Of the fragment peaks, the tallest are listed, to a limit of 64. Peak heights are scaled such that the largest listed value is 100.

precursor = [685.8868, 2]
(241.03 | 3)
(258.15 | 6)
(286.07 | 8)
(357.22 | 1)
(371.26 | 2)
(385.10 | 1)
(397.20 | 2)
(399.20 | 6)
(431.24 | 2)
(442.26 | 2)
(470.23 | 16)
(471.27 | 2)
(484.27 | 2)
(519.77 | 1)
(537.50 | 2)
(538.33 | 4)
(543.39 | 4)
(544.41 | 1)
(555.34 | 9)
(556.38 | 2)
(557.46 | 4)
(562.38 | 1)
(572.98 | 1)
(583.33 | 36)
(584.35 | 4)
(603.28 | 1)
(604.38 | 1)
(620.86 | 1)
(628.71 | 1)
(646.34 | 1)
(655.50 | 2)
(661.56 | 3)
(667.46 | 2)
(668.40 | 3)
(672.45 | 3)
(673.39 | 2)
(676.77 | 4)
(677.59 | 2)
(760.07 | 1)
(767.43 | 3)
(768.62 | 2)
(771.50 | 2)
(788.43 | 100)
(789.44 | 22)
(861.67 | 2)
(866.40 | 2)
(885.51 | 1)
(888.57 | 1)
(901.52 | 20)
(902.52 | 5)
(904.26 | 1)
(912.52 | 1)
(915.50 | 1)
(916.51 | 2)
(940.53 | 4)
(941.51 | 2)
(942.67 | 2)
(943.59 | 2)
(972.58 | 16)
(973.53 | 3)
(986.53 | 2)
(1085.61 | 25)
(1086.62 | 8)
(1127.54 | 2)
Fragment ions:
| m/z | ion |
|---|---|
| 788.43 | y7 |
| 901.52 | y8 +I |
| 972.58 | y9 +A |
| 1085.61 | y10 +L |
| 543.39 | y10++ |
| 286.07 | b2 +WV |
| 399.20 | b3 +L |
| 470.23 | b4 +A |
| 583.33 | b5 +I |
| 771.50 | y7-NH3 |
| 258.15 | a2 |
| 442.26 | a4 |
| 555.34 | a5 |
| 676.77 | parent-H2O++ |
| 471.27 | b4 13C |
| 584.35 | b5 13C |
| 789.44 | y7 13C |
| 902.52 | y8 13C |
| 973.53 | y9 13C |
| 1086.62 | y10 13C |
Leading candidate: WVLAIPEQSSIK (0.90)
Precursor error: -1.1 ppm
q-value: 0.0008
Neutral mass: 1369.759 Da
Stretches of unproven order: W1-V2, P6-K12

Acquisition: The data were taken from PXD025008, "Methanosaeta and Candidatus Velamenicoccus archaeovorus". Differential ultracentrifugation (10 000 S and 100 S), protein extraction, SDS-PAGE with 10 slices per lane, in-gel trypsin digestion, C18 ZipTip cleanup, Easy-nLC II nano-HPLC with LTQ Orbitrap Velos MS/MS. Sample conditions: run type: fraction series; organism: Methanosaeta and Candidatus Velamenicoccus archaeovorus (enrichment culture); material: cells; medium: methanogenic medium with limonene as carbon source; extract: 10 000 S pellet (10kS cells); fraction: gel slice 02. Protein cleavage by trypsin. For these measurements the instrument was LTQ Orbitrap Velos and fragmentation was done by CID. Fragment tolerance: 0.5 m/z.